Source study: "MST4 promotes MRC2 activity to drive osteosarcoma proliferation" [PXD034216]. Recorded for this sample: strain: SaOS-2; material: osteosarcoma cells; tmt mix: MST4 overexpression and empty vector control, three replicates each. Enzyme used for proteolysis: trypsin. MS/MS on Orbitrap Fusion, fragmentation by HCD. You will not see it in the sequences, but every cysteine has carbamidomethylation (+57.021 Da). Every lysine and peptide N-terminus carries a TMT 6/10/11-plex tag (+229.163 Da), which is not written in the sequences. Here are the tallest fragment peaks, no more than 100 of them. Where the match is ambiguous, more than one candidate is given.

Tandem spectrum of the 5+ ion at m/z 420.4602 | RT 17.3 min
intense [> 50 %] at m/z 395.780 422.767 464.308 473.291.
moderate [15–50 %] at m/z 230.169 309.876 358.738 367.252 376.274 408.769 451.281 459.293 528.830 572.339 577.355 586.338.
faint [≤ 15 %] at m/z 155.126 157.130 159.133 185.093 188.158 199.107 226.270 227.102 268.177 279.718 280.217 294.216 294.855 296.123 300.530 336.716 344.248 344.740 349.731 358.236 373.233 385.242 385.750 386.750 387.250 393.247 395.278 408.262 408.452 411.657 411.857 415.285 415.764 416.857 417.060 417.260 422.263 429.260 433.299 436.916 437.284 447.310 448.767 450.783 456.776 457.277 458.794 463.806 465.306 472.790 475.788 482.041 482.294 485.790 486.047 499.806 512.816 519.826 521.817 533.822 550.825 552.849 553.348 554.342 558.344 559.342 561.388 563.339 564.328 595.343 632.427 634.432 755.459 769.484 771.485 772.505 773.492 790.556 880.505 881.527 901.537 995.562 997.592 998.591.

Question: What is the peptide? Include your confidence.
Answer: KEQTPEHGKK [confident, 99%]

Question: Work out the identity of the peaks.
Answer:
199.107,TP internal
227.102,PE internal
230.169,cleaved tag
294.216,b1++
309.876,y4+++
349.731,b2-H2O++
358.738,b2++
376.274,y1
385.242,y6+++
395.780,y3++
415.285,GK internal
416.857,prec-H2O^5
417.060,prec-NH3^5
417.260,prec-NH3^5 isotope
422.767,b3++
436.916,b7+++
464.308,y4++
473.291,b4++
512.816,b5-H2O++
519.826,y5-H2O++
521.817,b5++
528.830,y5++
577.355,y6++
586.338,b6++
790.556,y3

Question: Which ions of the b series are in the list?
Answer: b1, b2, b3, b4, b5, b6 and b7.

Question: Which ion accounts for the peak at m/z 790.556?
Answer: Peak m/z 790.556 -> y3: the last 3 residues (GKK), charge 1+.

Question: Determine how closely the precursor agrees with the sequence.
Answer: Calculated m/z 420.4616 implies an error of -3.4 ppm.

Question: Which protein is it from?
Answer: Ribosomal L1 domain-containing protein 1 (RSL1D1, O76021), residues 337 to 346.